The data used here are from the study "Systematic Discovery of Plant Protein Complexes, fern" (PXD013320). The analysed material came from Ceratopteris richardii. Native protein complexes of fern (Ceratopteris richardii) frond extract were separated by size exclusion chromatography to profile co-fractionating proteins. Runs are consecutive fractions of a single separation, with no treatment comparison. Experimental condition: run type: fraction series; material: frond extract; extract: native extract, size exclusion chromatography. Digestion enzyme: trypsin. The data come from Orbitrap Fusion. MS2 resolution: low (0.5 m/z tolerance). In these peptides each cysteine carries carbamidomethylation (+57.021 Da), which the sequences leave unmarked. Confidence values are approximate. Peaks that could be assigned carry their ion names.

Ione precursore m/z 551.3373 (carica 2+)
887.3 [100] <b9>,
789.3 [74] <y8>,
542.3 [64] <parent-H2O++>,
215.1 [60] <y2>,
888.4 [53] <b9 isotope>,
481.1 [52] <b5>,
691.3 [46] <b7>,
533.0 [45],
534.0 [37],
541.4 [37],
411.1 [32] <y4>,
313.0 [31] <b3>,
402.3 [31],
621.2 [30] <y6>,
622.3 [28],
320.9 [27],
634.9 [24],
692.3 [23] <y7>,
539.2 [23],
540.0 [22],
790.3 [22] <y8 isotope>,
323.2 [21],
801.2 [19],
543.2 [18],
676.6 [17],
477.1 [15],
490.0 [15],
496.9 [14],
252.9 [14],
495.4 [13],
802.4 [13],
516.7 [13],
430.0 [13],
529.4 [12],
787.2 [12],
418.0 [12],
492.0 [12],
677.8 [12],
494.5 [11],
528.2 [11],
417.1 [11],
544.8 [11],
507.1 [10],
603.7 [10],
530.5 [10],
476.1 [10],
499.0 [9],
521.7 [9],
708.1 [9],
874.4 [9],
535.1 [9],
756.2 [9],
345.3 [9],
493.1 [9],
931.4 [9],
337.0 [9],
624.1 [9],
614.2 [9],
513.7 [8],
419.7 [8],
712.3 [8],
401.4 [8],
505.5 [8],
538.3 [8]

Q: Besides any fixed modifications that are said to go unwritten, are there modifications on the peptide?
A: No, there is none to report.

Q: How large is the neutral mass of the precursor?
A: 1100.660 Da, the result of (m/z minus 1.00728) times 2.

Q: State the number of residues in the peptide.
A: 11 residues.

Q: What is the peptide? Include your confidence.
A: ALQPAPIPVPV (confident, 99%)